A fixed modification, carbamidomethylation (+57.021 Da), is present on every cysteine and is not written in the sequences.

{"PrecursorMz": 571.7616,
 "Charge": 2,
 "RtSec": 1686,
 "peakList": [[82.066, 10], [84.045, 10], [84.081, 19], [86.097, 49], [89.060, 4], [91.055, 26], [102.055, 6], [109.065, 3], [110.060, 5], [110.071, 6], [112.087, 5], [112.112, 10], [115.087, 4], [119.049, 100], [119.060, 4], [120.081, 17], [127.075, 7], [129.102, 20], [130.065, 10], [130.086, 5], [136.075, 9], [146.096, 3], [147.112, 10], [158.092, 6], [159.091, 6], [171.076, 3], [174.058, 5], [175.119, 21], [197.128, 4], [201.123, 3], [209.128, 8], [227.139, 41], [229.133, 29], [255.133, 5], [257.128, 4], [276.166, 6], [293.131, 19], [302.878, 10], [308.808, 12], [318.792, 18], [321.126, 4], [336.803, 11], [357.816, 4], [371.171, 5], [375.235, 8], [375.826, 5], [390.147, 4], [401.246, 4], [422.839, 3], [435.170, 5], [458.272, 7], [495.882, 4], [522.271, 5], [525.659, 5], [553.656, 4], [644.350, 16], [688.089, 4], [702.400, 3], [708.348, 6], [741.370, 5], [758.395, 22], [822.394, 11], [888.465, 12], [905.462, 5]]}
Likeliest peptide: (ac)-MFNWM(ox)VTR
Reliability: moderate
Fragment matches:
| m/z | ion |
|---|---|
| 112.087 | Imm-R-NH3 |
| 120.081 | Imm-F |
| 158.092 | y1-NH3 |
| 159.091 | Imm-W |
| 174.058 | b1 |
| 175.119 | y1 |
| 276.166 | y2 |
| 293.131 | a2 |
| 321.126 | b2 |
| 375.235 | y3 |
| 435.170 | b3 |
| 458.272 | y4-CH4SO |
| 522.271 | y4 |
| 644.350 | y5-CH4SO |
| 708.348 | y5 |
| 758.395 | y6-CH4SO |
| 822.394 | y6 |
| 905.462 | y7-CH4SO |

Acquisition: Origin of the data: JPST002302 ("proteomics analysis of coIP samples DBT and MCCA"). Source organism: Mus musculus. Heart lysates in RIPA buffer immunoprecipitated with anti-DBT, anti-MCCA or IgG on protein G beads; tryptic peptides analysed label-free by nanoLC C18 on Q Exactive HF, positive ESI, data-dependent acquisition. Recorded for this sample: genotype: wild type; treatment: IgG control pull-down. The protein sample was treated with trypsin for digestion. MS/MS fragmentation: HCD.